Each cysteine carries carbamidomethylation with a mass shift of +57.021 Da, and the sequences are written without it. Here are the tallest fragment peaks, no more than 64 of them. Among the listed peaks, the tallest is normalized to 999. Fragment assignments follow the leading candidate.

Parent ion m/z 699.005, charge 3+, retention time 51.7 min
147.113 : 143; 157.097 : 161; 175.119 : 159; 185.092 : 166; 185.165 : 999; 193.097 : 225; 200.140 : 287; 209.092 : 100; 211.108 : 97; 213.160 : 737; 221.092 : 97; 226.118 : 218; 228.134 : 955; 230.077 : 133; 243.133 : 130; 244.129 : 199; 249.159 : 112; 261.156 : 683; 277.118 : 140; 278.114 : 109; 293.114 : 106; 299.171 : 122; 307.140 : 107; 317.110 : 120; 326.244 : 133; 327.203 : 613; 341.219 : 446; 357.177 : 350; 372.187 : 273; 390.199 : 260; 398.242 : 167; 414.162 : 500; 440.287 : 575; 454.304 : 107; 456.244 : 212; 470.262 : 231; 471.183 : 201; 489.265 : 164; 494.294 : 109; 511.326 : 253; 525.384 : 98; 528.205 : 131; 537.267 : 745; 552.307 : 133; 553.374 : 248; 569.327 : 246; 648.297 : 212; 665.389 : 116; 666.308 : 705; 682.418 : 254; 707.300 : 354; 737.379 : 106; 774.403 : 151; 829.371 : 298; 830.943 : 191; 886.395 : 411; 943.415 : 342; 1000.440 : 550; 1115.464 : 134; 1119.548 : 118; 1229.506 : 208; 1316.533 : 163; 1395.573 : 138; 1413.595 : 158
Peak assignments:
147.113  y1 +K
261.156  y2 +N
390.199  y3 +E
537.267  y4 +F
666.308  y5 +E
829.371  y6 +Y
886.395  y7 +G
943.415  y8 +G
1000.440  y9 +G
1115.464  y10 +D
1229.506  y12 +GG
1316.533  y13 +S
1413.595  y14 +P
707.300  y14++
213.160  b2 +VI
326.244  b3 +I
440.287  b4 +N
553.374  b5 +L
682.418  b6 +E
244.129  y2-NH3
372.187  y3-H2O
648.297  y5-H2O
1395.573  y14-H2O
665.389  b6-NH3
185.165  a2
157.097  internal-PS-CO
185.092  internal-PS
193.097  internal-GY-CO
200.140  internal-IN-CO
221.092  internal-GY
228.134  internal-IN
230.077  internal-GGD
243.133  internal-LE
277.118  internal-EF
278.114  internal-GGY
293.114  internal-YE
317.110  internal-SGGD
341.219  internal-IIN
357.177  internal-NLE
414.162  internal-PSGGD
454.304  internal-IINL
470.262  internal-INLE
471.183  internal-PSGGDG
Leading candidate: VIINLEPSGGDGGGYEFENK
Confidence: 0.99
Chemical formula: C92H139N23O33; Calculated monoisotopic mass: 2093.9906 Da; Share of listed intensity explained: 79%; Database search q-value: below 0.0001; Protein match: Elongation factor G (fusA, Q0RRS4); Location: 513-532; Order taken from the database: V1-I2

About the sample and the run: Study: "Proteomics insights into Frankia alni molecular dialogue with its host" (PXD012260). The sample was sourced from Frankia alni ACN14a. Conditions of this sample: strain: ACN14a. Protease used: trypsin. Data acquired on Q Exactive.